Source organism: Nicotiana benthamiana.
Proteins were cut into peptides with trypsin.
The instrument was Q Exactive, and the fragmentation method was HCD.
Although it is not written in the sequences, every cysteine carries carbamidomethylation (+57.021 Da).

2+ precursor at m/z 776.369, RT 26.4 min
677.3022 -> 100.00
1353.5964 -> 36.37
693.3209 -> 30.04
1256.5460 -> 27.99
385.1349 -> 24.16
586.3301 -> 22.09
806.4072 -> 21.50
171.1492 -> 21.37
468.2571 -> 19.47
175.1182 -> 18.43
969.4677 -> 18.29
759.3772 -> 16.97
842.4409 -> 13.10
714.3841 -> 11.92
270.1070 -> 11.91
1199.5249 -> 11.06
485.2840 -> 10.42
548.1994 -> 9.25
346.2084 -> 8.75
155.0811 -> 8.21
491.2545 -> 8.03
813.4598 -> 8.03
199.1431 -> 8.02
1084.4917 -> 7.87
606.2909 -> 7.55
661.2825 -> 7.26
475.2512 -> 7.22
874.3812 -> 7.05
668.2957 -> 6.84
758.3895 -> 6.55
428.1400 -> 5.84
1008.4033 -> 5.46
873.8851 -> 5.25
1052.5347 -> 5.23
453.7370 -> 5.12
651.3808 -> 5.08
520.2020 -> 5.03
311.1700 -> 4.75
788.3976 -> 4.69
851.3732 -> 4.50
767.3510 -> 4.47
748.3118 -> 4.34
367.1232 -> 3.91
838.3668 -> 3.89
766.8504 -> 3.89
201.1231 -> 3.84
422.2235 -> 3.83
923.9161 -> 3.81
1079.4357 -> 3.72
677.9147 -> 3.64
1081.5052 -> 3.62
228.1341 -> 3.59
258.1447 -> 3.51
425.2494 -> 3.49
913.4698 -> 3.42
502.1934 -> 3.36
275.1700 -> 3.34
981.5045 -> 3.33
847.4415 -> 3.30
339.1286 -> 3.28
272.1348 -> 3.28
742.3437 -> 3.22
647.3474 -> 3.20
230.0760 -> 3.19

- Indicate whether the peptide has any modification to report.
  Nope.

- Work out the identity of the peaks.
  y2 +QK 275.1700 | y3 +A 346.2084 | y4 +E 475.2512 | y5 +M 606.2909 | y6 +S 693.3209 | y7 +L 806.4072 | y8 +Y 969.4677 | y9 +D 1084.4917 | y10 +D 1199.5249 | y11 +G 1256.5460 | y12 +P 1353.5964 | y12++ 677.3022 | b2 +VV 199.1431 | y2-NH3 258.1447 | y7-H2O 788.3976 | y12-H2O++ 668.2957 | a2 171.1492 | int(PG) 155.0811 | int(LS) 201.1231 | int(PGD) 270.1070 | int(PGDD) 385.1349 | int(PGDDY) 548.1994 | int(PGDDYL) 661.2825

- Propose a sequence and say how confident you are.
  1. VVPGDDYLSMEAQK, secure

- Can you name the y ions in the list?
  y2, y3, y4, y5, y6, y7, y8, y9, y10, y11 and y12.